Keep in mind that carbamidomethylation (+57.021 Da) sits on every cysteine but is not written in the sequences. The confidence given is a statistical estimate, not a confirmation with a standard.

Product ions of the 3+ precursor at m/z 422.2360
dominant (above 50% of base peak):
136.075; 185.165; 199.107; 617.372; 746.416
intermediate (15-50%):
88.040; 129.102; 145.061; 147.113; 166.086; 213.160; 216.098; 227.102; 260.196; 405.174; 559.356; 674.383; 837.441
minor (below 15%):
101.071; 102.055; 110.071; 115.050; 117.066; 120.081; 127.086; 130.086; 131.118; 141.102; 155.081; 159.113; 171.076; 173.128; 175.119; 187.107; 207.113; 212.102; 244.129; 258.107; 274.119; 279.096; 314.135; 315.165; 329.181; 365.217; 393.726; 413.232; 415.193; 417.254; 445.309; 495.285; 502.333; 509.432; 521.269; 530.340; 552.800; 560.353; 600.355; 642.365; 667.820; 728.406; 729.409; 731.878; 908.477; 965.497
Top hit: IVSGAYDGK[GG]IK
Confidence in the match: 0.99
Elemental formula: C56H93N15O18; Calculated mass: 1263.6823 Da; Precursor error: +3.1 ppm; Bonds covered: 9 of 10; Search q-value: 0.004; Measured neutral mass: 1263.686 Da; Residues the ladder does not order: I1-V2
Ion assignments:
ion	m/z
imm D	88.04
y1-H2O	129.10
y1-NH3	130.09
imm Y	136.08
y1	147.11
a2	185.17
b2	213.16
int. SGA	216.10
int. VSG	244.13
y2	260.20
int. VSGA	315.17
y5-NH3(2+)	329.18
int. DGK[GG]	415.19
y3	502.33
y4	559.36
y5	674.38
y6	837.44
y7	908.48
y8	965.50

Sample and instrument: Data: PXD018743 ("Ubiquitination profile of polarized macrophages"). The biological source of the sample is Mus musculus. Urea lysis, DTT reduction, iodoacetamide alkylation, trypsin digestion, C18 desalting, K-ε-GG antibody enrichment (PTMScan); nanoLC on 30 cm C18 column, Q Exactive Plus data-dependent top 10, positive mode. Digestion protease: trypsin. Fragmentation type: HCD.